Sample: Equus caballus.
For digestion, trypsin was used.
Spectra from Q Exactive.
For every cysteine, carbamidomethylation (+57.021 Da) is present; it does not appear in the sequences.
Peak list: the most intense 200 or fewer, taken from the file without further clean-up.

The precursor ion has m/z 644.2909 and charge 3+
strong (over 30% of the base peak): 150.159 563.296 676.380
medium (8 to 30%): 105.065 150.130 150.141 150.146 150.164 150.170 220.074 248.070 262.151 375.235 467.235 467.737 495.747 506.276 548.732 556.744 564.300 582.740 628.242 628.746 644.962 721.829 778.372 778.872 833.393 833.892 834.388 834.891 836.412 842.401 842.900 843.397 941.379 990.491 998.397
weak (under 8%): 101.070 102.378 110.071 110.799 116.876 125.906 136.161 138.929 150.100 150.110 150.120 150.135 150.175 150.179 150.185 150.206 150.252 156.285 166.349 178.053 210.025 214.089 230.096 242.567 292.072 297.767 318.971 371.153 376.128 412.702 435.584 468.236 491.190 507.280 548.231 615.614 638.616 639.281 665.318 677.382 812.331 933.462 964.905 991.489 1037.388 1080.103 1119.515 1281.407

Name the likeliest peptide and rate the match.
SCQLDHAEGPCLGMISR
Match confidence: confident, 99%
Other possibilities: none

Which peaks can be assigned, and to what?
imm(Q)	101.070
imm(H)	110.071
a2	220.074
b2	248.070
y2	262.151
b6^2	371.153
y3	375.235
b3	376.128
y8^2	467.235
y8^2+i	467.737
y8^2+2i	468.236
b9-NH3^2	491.190
y9^2	495.747
y4	506.276
y4+i	507.280
b10^2	548.231
y5	563.296
y5+i	564.300
b11^2	628.242
b11^2+i	628.746
precursor-NH3^3	638.616
y6	676.380
y6+i	677.382
y13^2	721.829
y14^2	778.372
y14^2+i	778.872
b7	812.331
y15-H2O^2	833.393
y15-NH3^2	833.892
y15-NH3^2+i	834.388
y15-NH3^2+2i	834.891
y7	836.412
y15^2	842.401
y15^2+i	842.900
y15^2+2i	843.397
y8	933.462
b8	941.379
y9	990.491
y9+i	991.489
b9	998.397

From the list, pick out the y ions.
y2, y3, y4, y5, y6, y7, y8, y9, y13, y14 and y15.

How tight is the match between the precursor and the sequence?
Referenced to the computed m/z of 644.2905, the error is +0.7 ppm.